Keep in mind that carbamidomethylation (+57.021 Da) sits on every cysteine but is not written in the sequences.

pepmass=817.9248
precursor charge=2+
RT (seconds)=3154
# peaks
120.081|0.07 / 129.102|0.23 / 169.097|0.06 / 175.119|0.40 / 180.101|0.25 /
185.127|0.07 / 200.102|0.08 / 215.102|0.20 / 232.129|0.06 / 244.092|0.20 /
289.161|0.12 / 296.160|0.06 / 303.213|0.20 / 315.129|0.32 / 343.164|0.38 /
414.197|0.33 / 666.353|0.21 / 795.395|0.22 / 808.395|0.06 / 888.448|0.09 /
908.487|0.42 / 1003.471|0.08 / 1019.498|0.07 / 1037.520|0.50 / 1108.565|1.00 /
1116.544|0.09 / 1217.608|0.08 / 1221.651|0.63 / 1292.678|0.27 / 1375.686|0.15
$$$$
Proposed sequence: VDQALAELEFSEKR
Probability correct: 99%
Elemental formula: C71H115N19O25
Monoisotopic mass: 1633.8312 Da
Error: +2.4 ppm
Intensity explained: 82%
Bond coverage: 11 of 13
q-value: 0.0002
Protein: Large ribosomal subunit protein uL22 (rplV, N0B3V7)
Protein positions: 41-54
Neutral mass: 1633.835 Da
Order not fixed by the main ion series: V1-D2, S11-E12
Explained peaks: 120.081 imm F | 175.119 y1 | 185.127 internal AL | 200.102 internal QA | 215.102 b2 | 244.092 internal DQ | 303.213 y2 | 315.129 internal DQA | 343.164 b3 | 414.197 b4 | 666.353 y5 | 795.395 y6 | 908.487 y7 | 1019.498 y8-18 | 1037.520 y8 | 1108.565 y9 | 1116.544 b10 | 1221.651 y10 | 1292.678 y11

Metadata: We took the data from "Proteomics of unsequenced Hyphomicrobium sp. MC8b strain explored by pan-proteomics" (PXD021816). The analysed material came from Hyphomicrobium sp. MC8b. Cell pellets lysed in LDS buffer with bead beating; short SDS-PAGE, single gel band in-gel trypsin digestion; nanoLC C18 90-min gradient on Q Exactive HF, Top20 data-dependent HCD, label-free quantification. Conditions of this sample: strain: MC8b; material: cells; medium: mineral minimal medium; time: exponential phase; genome: PRJEB40967. Peptides were generated by digestion with trypsin. Tandem mass spectra were obtained on Q Exactive HF.